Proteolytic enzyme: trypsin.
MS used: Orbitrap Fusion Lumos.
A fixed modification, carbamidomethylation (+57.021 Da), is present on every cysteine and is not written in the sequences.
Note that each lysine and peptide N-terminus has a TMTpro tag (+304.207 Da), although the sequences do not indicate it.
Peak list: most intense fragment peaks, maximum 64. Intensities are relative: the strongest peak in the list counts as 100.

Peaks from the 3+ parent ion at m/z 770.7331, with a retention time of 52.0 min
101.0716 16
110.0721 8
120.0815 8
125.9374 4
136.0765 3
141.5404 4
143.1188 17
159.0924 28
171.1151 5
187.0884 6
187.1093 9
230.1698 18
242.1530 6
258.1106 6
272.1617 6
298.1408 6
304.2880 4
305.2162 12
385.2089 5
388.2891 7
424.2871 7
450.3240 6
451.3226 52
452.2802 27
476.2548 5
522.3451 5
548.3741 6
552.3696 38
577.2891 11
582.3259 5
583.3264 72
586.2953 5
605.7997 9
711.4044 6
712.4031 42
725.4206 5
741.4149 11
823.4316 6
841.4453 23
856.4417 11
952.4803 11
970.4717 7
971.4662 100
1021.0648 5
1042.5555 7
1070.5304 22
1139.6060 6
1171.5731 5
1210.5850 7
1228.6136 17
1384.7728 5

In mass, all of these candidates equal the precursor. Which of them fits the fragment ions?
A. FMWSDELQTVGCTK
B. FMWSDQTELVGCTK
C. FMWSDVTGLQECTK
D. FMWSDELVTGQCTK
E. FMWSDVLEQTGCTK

Answer: C
Matching the b and y ions to the spectrum gives 8 for A, 8 for B, 12 for C, 7 for D and 9 for E.

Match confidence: 0.99
Identified fragments:
101.0716 imm(Q)
120.0815 imm(F)
143.1188 internal GL-CO
159.0924 imm(W)
171.1151 internal GL
242.1530 internal LQ
258.1106 internal QE
272.1617 internal TGL
305.2162 intact tag
424.2871 a1
451.3226 y1
452.2802 b1
476.2548 y5-H2O++
552.3696 y2
583.3264 b2
712.4031 y3
741.4149 a3
823.4316 y4-H2O
841.4453 y4
856.4417 b4
952.4803 y5-NH3
971.4662 b5
1070.5304 b6
1139.6060 y7
1171.5731 b7
1210.5850 b8-H2O
1228.6136 b8